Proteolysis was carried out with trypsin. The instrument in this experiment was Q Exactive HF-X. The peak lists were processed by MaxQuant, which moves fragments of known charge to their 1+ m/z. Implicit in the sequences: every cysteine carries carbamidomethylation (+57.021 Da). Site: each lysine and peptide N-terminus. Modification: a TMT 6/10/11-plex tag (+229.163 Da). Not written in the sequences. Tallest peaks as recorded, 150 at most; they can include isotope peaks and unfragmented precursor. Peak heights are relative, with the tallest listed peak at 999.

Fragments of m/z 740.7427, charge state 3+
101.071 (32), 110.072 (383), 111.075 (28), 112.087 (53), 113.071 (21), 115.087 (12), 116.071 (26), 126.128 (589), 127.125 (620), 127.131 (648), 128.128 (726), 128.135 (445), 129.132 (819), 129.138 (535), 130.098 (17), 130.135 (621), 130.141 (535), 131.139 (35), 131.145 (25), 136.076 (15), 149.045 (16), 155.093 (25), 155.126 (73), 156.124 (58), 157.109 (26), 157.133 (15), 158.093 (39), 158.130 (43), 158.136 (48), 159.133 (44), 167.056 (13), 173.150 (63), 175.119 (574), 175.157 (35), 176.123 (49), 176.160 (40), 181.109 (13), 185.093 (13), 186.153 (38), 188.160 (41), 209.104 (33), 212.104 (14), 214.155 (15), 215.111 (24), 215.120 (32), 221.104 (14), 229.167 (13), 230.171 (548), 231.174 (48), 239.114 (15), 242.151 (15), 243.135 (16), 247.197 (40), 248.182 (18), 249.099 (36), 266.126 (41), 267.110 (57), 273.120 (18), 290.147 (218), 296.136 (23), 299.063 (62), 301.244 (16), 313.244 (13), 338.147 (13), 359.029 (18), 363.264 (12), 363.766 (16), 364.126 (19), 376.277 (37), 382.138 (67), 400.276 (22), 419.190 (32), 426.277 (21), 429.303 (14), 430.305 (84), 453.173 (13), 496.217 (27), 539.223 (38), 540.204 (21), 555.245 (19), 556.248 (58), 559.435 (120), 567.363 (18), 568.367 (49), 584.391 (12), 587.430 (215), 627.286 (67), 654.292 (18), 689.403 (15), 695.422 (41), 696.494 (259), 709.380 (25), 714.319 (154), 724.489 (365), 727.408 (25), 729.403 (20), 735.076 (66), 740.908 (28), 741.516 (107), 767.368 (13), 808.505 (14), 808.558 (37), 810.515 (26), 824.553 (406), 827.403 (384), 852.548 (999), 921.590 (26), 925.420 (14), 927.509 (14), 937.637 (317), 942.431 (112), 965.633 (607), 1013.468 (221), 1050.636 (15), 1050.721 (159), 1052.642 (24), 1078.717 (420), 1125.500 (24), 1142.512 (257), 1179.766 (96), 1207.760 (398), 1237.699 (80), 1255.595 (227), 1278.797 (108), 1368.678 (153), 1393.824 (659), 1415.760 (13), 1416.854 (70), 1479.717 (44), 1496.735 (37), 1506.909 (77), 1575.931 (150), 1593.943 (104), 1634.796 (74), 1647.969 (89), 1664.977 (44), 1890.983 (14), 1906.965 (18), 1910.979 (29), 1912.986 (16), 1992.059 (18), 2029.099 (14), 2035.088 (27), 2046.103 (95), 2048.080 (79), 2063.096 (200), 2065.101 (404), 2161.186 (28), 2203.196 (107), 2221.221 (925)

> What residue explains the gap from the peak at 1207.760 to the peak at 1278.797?
A difference of 71.037 is observed; it matches alanine (A), residue mass 71.037.

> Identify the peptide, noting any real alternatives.
KHQLLEADISAHEDR
Reliability: high, 99%

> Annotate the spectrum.
101.071 [imm(Q)], 110.072 [imm(H)], 111.075 [imm(H) iso1], 112.087 [imm(R-17)], 126.128 [reporter ion], 127.125 [reporter ion], 127.131 [reporter ion], 128.128 [reporter ion], 128.135 [reporter ion], 129.132 [reporter ion], 129.138 [reporter ion], 130.135 [reporter ion], 130.141 [reporter ion], 131.139 [reporter ion], 131.145 [reporter ion], 157.109 [y1-18], 158.093 [y1-17], 175.119 [y1], 176.123 [y1 iso1], 181.109 [internal AH-28], 209.104 [internal AH], 214.155 [internal QL-28], 230.171 [intact tag], 231.174 [intact tag iso1], 239.114 [internal HE-28], 242.151 [internal QL], 243.135 [internal LE], 249.099 [internal HE-18], 266.126 [internal HQ], 267.110 [internal HE], 273.120 [y2-17], 290.147 [y2], 296.136 [internal SAH], 338.147 [internal AHE], 364.126 [internal HED-18], 382.138 [internal HED], 419.190 [y3], 453.173 [internal AHED], 539.223 [y4-17], 556.248 [y4], 559.435 [a1], 587.430 [b1], 627.286 [y5], 696.494 [a2], 714.319 [y6], 724.489 [b2], 735.076 [precursor-17^3+], 824.553 [a3], 827.403 [y7], 852.548 [b3], 937.637 [a4], 942.431 [y8], 965.633 [b4], 1013.468 [y9], 1050.721 [a5], 1078.717 [b5], 1142.512 [y10], 1179.766 [a6], 1207.760 [b6], 1255.595 [y11], 1278.797 [b7], 1368.678 [y12], 1393.824 [b8], 1479.717 [y13-17], 1496.735 [y13], 1506.909 [b9], 1575.931 [b10-18], 1593.943 [b10], 1664.977 [b11], 2046.103 [b14]

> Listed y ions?
y1, y2, y3, y4, y5, y6, y7, y8, y9, y10, y11, y12 and y13.

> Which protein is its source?
Spectrin alpha chain, non-erythrocytic 1 (SPTAN1, Q13813), residues 1699 to 1713.